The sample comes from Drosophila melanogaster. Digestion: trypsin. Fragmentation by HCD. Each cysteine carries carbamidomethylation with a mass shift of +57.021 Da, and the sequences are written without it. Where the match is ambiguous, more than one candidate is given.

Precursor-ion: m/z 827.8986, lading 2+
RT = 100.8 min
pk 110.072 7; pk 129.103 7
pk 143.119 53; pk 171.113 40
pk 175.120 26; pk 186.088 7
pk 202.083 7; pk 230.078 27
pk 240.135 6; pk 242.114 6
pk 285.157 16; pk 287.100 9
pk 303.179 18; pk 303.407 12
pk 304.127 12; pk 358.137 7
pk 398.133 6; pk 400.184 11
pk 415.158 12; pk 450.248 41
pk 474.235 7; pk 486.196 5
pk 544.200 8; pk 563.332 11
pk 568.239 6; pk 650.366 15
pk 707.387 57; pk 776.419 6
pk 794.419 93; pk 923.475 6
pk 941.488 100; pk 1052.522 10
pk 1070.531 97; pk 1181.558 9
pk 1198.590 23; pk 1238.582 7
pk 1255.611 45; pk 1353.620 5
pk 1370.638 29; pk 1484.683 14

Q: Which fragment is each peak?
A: y1 at 175.12, y2 at 303.18, y3 at 450.25, y4 at 563.33, y5 at 650.37, y6 at 707.39, y7 at 794.42, y8 at 941.49, y9 at 1070.53, y10 at 1198.59, y11 at 1255.61, y12 at 1370.64, y13 at 1484.68, b2 at 171.11, b3 at 285.16, b4 at 400.18, y8-H2O at 923.48, y9-H2O at 1052.52, y10-NH3 at 1181.56, y11-NH3 at 1238.58, y12-NH3 at 1353.62, b6-NH3 at 568.24, a2 at 143.12, int. GQ at 186.09, int. ND-CO at 202.08, int. ND at 230.08, int. NDG at 287.10, int. NDGQ at 415.16

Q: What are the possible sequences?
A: AVNDGQEFSGSIFQR
Assignment confidence: near certain

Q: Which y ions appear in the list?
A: y1, y2, y3, y4, y5, y6, y7, y8, y9, y10, y11, y12 and y13.

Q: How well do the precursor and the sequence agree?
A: Expected m/z 827.8946; deviation +4.8 ppm.